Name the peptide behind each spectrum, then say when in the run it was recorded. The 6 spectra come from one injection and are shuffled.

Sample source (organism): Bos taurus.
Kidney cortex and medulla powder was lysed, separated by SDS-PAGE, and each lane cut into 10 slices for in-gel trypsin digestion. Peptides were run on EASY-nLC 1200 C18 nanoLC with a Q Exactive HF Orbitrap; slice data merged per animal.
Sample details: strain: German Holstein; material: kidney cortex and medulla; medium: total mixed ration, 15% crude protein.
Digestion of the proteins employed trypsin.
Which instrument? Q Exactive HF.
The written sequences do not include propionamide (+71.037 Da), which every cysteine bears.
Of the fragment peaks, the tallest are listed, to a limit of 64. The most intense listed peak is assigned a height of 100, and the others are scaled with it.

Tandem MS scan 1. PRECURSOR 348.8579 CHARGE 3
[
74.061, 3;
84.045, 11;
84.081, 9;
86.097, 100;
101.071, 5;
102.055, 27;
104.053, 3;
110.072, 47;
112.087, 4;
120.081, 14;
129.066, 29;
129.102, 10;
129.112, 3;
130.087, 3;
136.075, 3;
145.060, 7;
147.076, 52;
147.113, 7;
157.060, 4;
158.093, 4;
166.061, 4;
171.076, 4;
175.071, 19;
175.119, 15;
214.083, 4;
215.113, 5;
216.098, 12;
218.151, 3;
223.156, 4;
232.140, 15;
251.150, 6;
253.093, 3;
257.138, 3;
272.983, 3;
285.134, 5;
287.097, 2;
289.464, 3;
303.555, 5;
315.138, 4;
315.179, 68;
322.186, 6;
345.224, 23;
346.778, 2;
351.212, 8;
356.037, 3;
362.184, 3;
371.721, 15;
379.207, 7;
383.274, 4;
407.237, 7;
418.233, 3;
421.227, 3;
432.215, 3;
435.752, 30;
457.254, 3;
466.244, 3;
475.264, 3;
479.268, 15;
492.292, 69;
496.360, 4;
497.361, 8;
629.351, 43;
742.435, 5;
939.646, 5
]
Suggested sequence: SSGALHFLGR
Assignment confidence: high
Identified fragments:
ion	m/z
imm L/I	86.097
y4	492.292
y5++	315.179
a2	147.076
imm H	110.072
y5	629.351
y8++	435.752
internal-GA	129.066
y3	345.224
b2	175.071
y6++	371.721
y2	232.140
y9++	479.268
y1	175.119
imm F	120.081
internal-SGA	216.098
y7++	407.237
internal-SG	145.060
internal-GALH	379.207
internal-LH	251.150
internal-ALH	322.186
y6	742.435
y2-NH3	215.113
internal-GA-CO	101.071
internal-HF	285.134
b2-H2O	157.060
y1-NH3	158.093
imm R-NH3	112.087
b3-H2O	214.083
internal-LH-CO	223.156
y4-NH3	475.264
internal-HF-CO	257.138
imm R	129.112
RT (min): 54.0

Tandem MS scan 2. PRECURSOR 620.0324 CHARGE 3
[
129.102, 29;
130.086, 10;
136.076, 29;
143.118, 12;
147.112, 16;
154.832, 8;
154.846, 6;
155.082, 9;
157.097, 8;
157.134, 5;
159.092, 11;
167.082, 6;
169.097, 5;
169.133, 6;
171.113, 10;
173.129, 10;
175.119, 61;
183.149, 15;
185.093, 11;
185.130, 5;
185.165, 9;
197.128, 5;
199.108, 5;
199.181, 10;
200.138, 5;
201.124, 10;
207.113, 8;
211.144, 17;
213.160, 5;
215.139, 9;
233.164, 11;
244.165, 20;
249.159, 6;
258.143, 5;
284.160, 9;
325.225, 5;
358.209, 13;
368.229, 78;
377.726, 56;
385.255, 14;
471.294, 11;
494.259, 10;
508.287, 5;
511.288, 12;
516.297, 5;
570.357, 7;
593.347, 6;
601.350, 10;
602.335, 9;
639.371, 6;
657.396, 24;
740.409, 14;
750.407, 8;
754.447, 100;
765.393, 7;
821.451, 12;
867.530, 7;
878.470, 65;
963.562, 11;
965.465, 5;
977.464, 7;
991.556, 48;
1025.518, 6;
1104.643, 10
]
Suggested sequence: GLISHLEAGILPSVLNPK
Assignment confidence: high
Identified fragments:
ion	m/z
y7	754.447
b9	878.470
y7++	377.726
b10	991.556
y1-H2O	129.102
y6	657.396
y2	244.165
internal-LP	211.144
y1	147.112
internal-LP-CO	183.149
y3	358.209
a2	143.118
internal-PSVLN	511.288
b8	821.451
a10	963.562
internal-PS	185.093
y4	471.294
b11	1104.643
internal-IS	201.124
b2	171.113
y1-NH3	130.086
b12++	601.350
internal-IS-CO	173.129
internal-PSV	284.160
internal-VL-CO	185.165
b7	750.407
internal-PS-CO	157.097
y8	867.530
y5	570.357
internal-PS-H2O	167.082
internal-VL	213.160
b5	508.287
RT (min): 89.0

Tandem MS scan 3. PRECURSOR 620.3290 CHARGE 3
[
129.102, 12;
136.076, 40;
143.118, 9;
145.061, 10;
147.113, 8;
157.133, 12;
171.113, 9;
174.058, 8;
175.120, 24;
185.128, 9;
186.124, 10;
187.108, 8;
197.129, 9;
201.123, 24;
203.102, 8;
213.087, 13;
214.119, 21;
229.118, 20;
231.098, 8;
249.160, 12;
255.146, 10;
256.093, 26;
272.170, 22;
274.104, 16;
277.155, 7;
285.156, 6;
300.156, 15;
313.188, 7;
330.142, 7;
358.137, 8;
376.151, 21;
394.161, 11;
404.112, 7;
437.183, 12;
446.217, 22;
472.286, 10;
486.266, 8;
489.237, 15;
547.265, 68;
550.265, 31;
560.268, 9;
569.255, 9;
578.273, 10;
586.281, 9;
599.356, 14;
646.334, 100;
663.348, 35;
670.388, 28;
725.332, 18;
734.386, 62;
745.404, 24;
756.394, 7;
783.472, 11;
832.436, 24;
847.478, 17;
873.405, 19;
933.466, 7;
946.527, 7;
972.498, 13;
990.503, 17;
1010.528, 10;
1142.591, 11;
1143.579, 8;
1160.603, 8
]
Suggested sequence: GSEVNVIGIGTSVVTCPR
Assignment confidence: high
Identified fragments:
ion	m/z
y5	646.334
y4	547.265
b3-H2O	256.093
internal-VT	201.123
y1	175.120
y7	832.436
y6	745.404
y3	446.217
y2	272.170
internal-VN	214.119
internal-EV	229.118
y9	990.503
b3	274.104
y9-H2O	972.498
y11-H2O	1142.591
b11-NH3	1010.528
b2	145.061
y2-NH3	255.146
internal-VN-CO	186.124
internal-IG	171.113
b6	586.281
internal-IG-CO	143.118
b6-NH3	569.255
y11	1160.603
y11-NH3	1143.579
internal-SV	187.108
y8	933.466
b8	756.394
internal-VNV	313.188
Further peaks fit a co-eluting peptide: ETYLAILM[+15.9949]DR [z=2] - b2 231.098, b3 394.161, y3 437.183, y4 550.265, y5 663.348, y6 734.386
RT (min): 73.0

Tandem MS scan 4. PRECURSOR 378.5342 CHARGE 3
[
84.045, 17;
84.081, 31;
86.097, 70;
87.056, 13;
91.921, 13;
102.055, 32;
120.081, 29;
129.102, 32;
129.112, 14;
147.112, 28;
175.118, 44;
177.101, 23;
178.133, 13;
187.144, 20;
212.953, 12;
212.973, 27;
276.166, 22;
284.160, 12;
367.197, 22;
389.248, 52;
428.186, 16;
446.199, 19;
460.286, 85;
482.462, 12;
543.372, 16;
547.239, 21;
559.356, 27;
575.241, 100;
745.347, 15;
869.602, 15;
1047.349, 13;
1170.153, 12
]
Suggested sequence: RDSSEVALTR
Assignment confidence: high
Identified fragments:
ion	m/z
b5	575.241
y4	460.286
imm L/I	86.097
y3	389.248
y1	175.118
imm E	102.055
y5	559.356
y2	276.166
b4	446.199
imm E-H2O	84.045
b4-H2O	428.186
b7	745.347
a1	129.112
RT (min): 24.1

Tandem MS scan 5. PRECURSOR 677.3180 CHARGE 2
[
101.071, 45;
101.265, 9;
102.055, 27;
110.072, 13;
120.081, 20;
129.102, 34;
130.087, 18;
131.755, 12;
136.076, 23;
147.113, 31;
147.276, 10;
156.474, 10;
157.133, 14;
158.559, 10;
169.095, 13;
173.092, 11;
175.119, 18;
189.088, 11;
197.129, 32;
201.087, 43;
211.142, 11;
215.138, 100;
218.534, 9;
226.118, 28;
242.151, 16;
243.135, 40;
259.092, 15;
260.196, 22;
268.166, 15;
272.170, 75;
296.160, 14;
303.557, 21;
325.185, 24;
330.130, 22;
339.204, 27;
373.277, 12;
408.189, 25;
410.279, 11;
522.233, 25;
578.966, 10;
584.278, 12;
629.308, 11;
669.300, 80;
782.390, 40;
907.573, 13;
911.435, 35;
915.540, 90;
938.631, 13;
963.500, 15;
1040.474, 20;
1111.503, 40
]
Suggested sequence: ELAEEIFNCSK
Assignment confidence: high
Identified fragments:
ion	m/z
a2	215.138
y5	669.300
b2	243.135
y9	1111.503
y6	782.390
y7	911.435
y1-H2O	129.102
y1	147.113
a1	102.055
y3	408.189
y4	522.233
internal-AEE	330.130
imm F	120.081
y8	1040.474
y1-NH3	130.087
b3-H2O	296.160
RT (min): 61.7

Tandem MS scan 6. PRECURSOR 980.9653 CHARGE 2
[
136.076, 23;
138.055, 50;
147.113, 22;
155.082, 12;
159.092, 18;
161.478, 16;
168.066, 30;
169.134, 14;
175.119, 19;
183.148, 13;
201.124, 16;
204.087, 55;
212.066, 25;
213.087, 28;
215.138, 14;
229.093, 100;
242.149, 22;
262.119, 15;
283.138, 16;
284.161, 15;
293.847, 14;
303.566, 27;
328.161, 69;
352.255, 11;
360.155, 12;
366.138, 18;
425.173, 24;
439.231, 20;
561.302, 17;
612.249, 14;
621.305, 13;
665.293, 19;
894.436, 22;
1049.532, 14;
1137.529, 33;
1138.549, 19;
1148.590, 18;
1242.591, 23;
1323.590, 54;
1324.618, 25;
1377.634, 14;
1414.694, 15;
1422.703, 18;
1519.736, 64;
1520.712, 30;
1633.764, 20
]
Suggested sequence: NNVNPVWNEGFEWDLK
Assignment confidence: high
Identified fragments:
ion	m/z
b2	229.093
b3	328.161
y12	1519.736
y10	1323.590
y9	1137.529
b2-NH3	212.066
b4-NH3	425.173
y1	147.113
y7	894.436
y13	1633.764
imm W	159.092
y4	561.302
b6-NH3	621.305
RT (min): 83.3